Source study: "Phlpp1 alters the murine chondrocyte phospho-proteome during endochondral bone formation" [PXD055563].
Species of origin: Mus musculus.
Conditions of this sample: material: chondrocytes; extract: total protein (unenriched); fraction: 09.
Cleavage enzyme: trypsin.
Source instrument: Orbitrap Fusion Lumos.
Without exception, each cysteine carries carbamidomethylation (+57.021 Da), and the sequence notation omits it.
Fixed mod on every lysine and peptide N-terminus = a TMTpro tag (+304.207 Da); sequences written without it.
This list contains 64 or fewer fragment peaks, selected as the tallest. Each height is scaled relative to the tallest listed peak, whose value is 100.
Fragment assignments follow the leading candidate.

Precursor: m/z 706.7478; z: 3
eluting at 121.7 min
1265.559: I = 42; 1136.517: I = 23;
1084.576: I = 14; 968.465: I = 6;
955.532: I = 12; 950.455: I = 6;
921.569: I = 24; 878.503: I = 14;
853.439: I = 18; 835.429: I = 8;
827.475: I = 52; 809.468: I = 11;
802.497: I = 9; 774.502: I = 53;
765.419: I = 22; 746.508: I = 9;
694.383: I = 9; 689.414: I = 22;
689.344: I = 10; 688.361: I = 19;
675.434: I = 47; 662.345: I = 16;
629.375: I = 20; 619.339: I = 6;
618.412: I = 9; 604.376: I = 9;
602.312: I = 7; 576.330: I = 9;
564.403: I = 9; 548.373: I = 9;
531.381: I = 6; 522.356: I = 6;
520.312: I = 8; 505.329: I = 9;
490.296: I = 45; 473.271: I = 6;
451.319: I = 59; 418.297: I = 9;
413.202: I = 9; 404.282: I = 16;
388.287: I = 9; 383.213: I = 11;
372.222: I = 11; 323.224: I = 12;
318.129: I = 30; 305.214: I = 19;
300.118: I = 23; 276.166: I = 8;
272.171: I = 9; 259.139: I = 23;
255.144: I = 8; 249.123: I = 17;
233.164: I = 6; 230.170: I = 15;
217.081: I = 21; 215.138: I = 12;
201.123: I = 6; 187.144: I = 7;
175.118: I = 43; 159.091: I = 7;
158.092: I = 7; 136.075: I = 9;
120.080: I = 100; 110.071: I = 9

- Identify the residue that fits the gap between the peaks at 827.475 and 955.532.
  Taking the difference yields 128.057, in agreement with glutamine (Q), residue mass 128.059.

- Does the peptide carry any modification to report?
  None to report.

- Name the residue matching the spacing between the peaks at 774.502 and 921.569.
  Spacing 147.067 -> phenylalanine (F), residue mass 147.068.

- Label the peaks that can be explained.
  175.118: y1
272.171: y2
629.375: y5
827.475: y7
955.532: y8
1084.576: y9
404.282: b1
505.329: b2
618.412: b3
675.434: b4
774.502: b5
921.569: b6
158.092: y1-NH3
255.144: y2-NH3
809.468: y7-H2O
746.508: a5
120.080: imm(F)
305.214: whole tag

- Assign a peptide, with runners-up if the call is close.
  1) VTLGVFIEQPTPFLPR 0.99

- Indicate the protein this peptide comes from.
  Procollagen-lysine,2-oxoglutarate 5-dioxygenase 2 (Plod2, Q9R0B9), residues 298 to 313.

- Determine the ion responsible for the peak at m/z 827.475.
  For m/z 827.475, the assignment is y7: the last 7 residues (PTPFLPR), charge 1+.

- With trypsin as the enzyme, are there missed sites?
  The peptide contains none.

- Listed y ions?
  y1, y2, y5, y7, y8 and y9.